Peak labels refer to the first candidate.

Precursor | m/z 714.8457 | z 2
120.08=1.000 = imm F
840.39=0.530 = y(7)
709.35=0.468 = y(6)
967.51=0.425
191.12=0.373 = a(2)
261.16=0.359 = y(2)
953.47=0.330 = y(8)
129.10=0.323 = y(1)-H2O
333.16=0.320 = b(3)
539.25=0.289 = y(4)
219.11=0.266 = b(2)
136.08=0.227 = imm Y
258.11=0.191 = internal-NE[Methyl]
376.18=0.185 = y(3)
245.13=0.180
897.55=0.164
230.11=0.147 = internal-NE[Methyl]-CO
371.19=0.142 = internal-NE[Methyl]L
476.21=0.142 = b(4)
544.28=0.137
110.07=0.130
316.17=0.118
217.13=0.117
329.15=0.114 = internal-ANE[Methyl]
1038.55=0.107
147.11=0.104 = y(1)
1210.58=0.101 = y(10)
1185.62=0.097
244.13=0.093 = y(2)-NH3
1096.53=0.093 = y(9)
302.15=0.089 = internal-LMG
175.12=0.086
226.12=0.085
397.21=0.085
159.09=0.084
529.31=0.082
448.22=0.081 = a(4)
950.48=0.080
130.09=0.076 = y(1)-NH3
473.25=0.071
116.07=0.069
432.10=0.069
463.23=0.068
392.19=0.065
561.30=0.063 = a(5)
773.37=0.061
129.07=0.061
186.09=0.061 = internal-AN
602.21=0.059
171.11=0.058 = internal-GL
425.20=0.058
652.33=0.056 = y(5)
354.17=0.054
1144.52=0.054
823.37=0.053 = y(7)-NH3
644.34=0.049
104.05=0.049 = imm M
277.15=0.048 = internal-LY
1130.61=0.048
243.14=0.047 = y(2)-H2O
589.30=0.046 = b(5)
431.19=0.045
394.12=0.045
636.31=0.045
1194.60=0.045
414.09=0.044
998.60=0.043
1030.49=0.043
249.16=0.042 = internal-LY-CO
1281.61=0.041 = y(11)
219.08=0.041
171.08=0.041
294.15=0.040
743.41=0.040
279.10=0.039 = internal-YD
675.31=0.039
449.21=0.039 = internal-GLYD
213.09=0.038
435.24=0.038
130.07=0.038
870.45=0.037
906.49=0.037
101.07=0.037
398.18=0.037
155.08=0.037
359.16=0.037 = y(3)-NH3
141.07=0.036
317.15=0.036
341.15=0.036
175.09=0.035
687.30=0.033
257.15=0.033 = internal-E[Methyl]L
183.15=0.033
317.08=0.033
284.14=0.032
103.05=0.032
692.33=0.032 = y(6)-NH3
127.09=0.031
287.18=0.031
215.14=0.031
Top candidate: FANE[Methyl]LMGLYDNK (good)
Mods: methylation on E4
Chemical formula: C64H97N15O20S
Intensity explained: 63%
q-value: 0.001
Observed mass: 1427.677 Da

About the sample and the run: Source species: Maribacter sp. MAR_2009_72. Sample details: strain: MAR_2009_72 (DSM 29384); material: cells; medium: HaHa_100V with 0.3 g/L casamino acids; treatment: galactose; dose: 2 g/L; time: harvest at OD600 0.25. The protease used was trypsin. Measured on Q Exactive HF (HCD).